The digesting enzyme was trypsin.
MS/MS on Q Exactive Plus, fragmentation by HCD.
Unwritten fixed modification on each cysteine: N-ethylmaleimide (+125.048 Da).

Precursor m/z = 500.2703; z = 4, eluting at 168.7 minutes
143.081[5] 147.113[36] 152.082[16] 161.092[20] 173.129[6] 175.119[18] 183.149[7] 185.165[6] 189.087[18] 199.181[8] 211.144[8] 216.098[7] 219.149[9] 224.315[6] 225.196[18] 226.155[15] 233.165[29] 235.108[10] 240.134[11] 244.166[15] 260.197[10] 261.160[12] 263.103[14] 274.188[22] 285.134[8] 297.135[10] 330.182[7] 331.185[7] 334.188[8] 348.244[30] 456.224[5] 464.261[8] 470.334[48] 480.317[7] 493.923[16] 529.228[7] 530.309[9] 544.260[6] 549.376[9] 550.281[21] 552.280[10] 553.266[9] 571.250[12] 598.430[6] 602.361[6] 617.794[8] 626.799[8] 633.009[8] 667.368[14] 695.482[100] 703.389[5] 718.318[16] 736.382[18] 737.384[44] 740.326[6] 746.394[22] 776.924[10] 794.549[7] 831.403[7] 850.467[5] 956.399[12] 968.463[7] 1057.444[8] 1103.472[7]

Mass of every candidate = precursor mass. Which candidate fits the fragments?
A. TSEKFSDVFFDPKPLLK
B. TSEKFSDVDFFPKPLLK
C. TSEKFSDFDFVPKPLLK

The answer is C.

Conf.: confident
Peak identities:
y1	147.113
a2	161.092
b2	189.087
y2	260.197
y6 2+	348.244
y4	470.334
b9 2+	529.228
internal PKPLL	549.376
y5	598.430
y10 2+	602.361
y16 3+	633.009
y6	695.482
y12 2+	703.389
y13 2+	776.924
y7	794.549
b9	1057.444